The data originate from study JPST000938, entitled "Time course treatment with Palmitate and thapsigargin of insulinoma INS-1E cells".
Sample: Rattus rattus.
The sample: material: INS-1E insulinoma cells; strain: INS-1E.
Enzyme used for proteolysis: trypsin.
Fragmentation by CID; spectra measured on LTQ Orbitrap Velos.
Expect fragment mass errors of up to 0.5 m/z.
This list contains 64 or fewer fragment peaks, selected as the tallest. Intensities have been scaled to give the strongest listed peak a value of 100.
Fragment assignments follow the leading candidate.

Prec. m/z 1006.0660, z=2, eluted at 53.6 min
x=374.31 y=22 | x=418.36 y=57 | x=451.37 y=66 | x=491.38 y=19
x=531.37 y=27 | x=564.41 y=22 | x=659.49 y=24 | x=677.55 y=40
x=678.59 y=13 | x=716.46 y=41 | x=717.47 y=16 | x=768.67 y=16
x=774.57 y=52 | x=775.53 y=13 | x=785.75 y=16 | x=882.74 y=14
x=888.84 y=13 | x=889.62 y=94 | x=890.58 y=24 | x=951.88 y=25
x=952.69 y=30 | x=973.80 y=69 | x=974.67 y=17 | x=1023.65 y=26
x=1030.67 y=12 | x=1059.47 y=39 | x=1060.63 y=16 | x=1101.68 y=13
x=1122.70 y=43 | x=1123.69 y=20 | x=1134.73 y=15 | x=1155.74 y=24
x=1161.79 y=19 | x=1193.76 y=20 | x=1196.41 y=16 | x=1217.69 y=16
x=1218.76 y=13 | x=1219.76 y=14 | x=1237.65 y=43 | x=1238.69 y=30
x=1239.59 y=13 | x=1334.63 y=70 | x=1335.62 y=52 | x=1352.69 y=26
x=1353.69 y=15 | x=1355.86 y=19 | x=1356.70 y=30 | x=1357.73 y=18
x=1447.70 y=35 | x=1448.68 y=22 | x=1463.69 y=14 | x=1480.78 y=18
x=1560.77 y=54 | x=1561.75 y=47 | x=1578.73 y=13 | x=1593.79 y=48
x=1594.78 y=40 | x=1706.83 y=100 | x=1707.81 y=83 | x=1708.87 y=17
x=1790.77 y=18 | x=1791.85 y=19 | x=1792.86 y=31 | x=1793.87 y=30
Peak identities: 451.37 y1 | 564.41 y2 | 677.55 y3 | 952.69 y5 | 1023.65 y6 | 1122.70 y7 | 1237.65 y8 | 1352.69 y9 | 1480.78 y10 | 1593.79 y11 | 418.36 b1 | 531.37 b2 | 659.49 b3 | 774.57 b4 | 889.62 b5 | 1059.47 b7 | 1334.63 b9 | 1447.70 b10 | 1560.77 b11 | 1463.69 y10-17 | 1219.76 b8 or y8-18 | 678.59 y3 13C | 890.58 b5 13C | 1060.63 b7 13C | 1123.69 y7 13C | 1238.69 y8 13C | 1335.62 b9 13C | 1353.69 y9 13C | 1448.68 b10 13C | 1561.75 b11 13C | 1594.78 y11 13C
Best match: (itraq8)-ILQDDVAC(cam)DIIK(itraq8)
P(correct): 99%
Alternatives: nothing close
Mass error: -5.3 ppm
Bond coverage: 10 of 11
From protein: KRR1 small subunit processome component (Krr1, A6IGI0)
Precursor neutral mass: 2010.117 Da
Stretches of unproven order: C8-D9